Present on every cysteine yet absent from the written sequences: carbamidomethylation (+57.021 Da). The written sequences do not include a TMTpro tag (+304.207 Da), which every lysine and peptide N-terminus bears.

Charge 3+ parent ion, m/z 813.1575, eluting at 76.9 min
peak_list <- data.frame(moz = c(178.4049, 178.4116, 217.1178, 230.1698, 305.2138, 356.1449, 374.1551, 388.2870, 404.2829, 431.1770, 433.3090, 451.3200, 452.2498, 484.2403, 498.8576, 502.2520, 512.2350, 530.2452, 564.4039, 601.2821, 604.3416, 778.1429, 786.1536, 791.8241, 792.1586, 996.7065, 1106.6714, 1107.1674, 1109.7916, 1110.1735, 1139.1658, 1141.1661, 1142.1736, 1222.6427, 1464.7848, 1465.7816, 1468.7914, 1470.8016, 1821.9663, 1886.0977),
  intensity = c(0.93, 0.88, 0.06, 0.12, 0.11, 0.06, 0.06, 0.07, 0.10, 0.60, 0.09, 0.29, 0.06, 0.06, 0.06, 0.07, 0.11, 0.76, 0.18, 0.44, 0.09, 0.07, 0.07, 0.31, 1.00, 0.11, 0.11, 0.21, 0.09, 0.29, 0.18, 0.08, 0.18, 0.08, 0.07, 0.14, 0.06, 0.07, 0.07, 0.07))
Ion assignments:
y(1)+ +K 451.3200
y(2)+ +L 564.4039
y(3)+ +K 996.7065
y(3)++ 498.8576
y(4)+ +I 1109.7916
b(1)+ +M[Oxidation] 452.2498
y(1)-H2O+ 433.3090
parent-CH4SO+++ 791.8241
tag ion 305.2138
Top candidate: M[Oxidation]VVESAYEVIKLK
Assignment confidence: 90%
Could also be: none found
Modified residues: oxidation on M1; Elemental formula: C93[13C]21H192N18[15N]6O30S; Monoisotopic mass: 2436.4484 Da; Precursor mass error: +0.9 ppm; Bond coverage: 5 of 12; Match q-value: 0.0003

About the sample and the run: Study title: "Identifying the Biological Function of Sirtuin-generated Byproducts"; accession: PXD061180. This sample is of Homo sapiens origin. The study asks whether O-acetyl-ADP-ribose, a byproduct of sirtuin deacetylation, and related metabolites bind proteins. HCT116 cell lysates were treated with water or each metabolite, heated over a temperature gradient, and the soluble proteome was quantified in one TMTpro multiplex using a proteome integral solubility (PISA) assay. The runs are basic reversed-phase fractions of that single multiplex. Protein digestion was performed with trypsin. Note that the data were acquired on Orbitrap Fusion Lumos with HCD fragmentation.